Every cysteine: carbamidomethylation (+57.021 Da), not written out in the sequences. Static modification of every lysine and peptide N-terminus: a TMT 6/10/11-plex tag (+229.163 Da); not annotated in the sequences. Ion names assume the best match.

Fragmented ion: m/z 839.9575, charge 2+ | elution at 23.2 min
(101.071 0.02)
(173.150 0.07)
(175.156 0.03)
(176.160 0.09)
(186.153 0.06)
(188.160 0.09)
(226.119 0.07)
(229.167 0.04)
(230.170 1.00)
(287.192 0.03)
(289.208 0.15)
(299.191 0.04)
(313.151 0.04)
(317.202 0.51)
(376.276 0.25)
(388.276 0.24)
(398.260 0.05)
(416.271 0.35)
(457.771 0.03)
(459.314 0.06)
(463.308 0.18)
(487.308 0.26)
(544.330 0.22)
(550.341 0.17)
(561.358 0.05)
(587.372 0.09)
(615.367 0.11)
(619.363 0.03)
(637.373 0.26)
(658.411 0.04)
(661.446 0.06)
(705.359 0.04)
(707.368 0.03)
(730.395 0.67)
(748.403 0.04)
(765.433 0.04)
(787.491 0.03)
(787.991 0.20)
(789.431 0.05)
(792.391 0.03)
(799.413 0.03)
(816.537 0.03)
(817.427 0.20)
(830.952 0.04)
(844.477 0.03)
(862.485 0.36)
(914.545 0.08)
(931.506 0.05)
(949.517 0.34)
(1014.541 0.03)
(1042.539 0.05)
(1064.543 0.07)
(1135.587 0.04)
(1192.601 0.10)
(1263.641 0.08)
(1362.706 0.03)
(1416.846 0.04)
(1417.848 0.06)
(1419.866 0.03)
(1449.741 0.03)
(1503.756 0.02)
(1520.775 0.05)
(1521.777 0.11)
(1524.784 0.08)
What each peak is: y1 +K (376.276), y2 +S (463.308), y3 +S (550.341), y4 +S (637.373), y5 +Q (765.433), y6 +P (862.485), y7 +S (949.517), y8 +D (1064.543), y9 +A (1135.587), y10 +G (1192.601), y11 +A (1263.641), y12 +V (1362.706), b1 +S (317.202), b2 +V (416.271), b3 +A (487.308), b4 +G (544.330), b5 +A (615.367), b6 +D (730.395), b7 +S (817.427), b9 +PQ (1042.539), y4-18 (619.363), y5-17 (748.403), y6-18 (844.477), y7-18 (931.506), b2-18 (398.260), b7-18 (799.413), a1 (289.208), a2 (388.276), a3 (459.314), a5 (587.372), a7 (789.431), a9 (1014.541), precursor-18^2 (830.952), int PQ (226.119), int SPQ (313.151), Imm-Q (101.071), cleaved tag (230.170)
Best match: SVAGADSPQSSSK
How sure: 99%
Mods: only the fixed ones
Chemical formula: C64[13C]8H121N17[15N]2O26
Calculated mass: 1677.8939 Da
Intensity explained: 81%
Bonds covered: 12 of 12
From protein: Isoleucine--tRNA ligase, mitochondrial (Iars2, Q8BIJ6)
Residues: 44-56
Observed mass: 1677.900 Da
Residues the ladder does not order: none

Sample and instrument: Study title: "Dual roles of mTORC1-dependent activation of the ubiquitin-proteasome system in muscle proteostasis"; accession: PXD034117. Derived from Mus musculus. Cleavage enzyme: trypsin. Measurements were performed with Q Exactive HF as the instrument.